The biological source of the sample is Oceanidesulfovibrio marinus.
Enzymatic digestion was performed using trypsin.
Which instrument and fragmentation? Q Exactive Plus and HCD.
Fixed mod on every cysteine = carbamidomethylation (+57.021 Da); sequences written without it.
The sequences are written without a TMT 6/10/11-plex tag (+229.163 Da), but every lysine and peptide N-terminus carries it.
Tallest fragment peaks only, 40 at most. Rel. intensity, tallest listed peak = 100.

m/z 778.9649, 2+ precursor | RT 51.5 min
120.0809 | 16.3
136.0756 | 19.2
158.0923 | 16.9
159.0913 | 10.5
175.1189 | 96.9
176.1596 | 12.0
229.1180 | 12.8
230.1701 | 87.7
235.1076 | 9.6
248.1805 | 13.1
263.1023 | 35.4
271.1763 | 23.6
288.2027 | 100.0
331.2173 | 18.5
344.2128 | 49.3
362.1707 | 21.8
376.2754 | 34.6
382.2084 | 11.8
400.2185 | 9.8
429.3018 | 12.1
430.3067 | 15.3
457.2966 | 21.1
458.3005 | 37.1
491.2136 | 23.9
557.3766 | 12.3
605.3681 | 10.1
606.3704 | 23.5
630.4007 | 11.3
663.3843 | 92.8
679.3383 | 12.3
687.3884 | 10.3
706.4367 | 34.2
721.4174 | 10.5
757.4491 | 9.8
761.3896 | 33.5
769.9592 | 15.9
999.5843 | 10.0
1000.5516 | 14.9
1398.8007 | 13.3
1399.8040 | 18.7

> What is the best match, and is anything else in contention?
TQVELAEVLGIR
Confidence in the match: secure, 99%

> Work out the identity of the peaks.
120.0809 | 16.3 n/a
136.0756 | 19.2 n/a
158.0923 | 16.9 y(1)-17
159.0913 | 10.5 n/a
175.1189 | 96.9 y(1)
176.1596 | 12.0 n/a
229.1180 | 12.8 n/a
230.1701 | 87.7 intact tag
235.1076 | 9.6 n/a
248.1805 | 13.1 n/a
263.1023 | 35.4 n/a
271.1763 | 23.6 y(2)-17
288.2027 | 100.0 y(2)
331.2173 | 18.5 b(1)
344.2128 | 49.3 n/a
362.1707 | 21.8 n/a
376.2754 | 34.6 n/a
382.2084 | 11.8 n/a
400.2185 | 9.8 n/a
429.3018 | 12.1 n/a
430.3067 | 15.3 n/a
457.2966 | 21.1 n/a
458.3005 | 37.1 n/a
491.2136 | 23.9 n/a
557.3766 | 12.3 y(5)
605.3681 | 10.1 n/a
606.3704 | 23.5 n/a
630.4007 | 11.3 n/a
663.3843 | 92.8 n/a
679.3383 | 12.3 n/a
687.3884 | 10.3 b(4)
706.4367 | 34.2 n/a
721.4174 | 10.5 n/a
757.4491 | 9.8 y(7)
761.3896 | 33.5 n/a
769.9592 | 15.9 prec-18^2+
999.5843 | 10.0 y(9)
1000.5516 | 14.9 b(7)
1398.8007 | 13.3 n/a
1399.8040 | 18.7 n/a

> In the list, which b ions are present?
b1, b4 and b7.

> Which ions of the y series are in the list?
y1, y2, y5, y7 and y9.

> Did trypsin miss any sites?
There are none.